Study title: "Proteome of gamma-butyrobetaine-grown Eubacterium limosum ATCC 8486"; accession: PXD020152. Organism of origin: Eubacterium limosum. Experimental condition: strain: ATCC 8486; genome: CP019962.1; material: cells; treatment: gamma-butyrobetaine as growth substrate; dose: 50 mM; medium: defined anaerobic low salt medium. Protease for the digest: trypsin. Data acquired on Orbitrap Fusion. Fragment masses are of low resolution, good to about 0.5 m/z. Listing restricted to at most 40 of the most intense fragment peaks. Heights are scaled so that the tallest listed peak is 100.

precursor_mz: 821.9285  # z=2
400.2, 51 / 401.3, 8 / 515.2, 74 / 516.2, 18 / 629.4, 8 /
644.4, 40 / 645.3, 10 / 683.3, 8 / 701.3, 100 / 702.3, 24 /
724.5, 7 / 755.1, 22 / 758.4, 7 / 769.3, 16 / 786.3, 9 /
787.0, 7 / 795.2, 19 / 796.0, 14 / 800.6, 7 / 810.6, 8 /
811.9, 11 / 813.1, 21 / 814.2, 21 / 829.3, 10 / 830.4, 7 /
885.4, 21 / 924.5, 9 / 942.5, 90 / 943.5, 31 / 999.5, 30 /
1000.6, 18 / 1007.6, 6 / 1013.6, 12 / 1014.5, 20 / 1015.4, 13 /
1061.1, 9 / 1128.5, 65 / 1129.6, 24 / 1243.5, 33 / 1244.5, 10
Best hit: AVTMLIEAIGEDPQR
Est. probability: 0.99
Formula: C70H119N19O24S
Calculated monoisotopic mass: 1641.8396 Da
Explained intensity: 84%
Bonds covered: 8 of 14
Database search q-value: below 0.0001
Taxon: Eubacterium limosum
Precursor neutral mass: 1641.842 Da
Residues whose order the peaks leave open: A1-L5, P13-R15
Peak identities:
701.3 → y(6)
942.5 → b(9)
515.2 → y(4)
1128.5 → b(11)
400.2 → y(3)
644.4 → y(5)
1243.5 → b(12)
943.5 → b(9) 13C
999.5 → b(10)
1129.6 → b(11) 13C
702.3 → y(6) 13C
814.2 → y(7)
885.4 → y(8)
813.1 → precursor-H2O++
1014.5 → y(9)
1000.6 → b(10) 13C
516.2 → b(5)
1015.4 → y(9) 13C
645.3 → y(5) 13C
1244.5 → b(12) 13C
829.3 → b(8)
924.5 → b(9)-H2O
401.3 → y(3) 13C
683.3 → y(6)-H2O
629.4 → b(6)
758.4 → b(7)
830.4 → b(8) 13C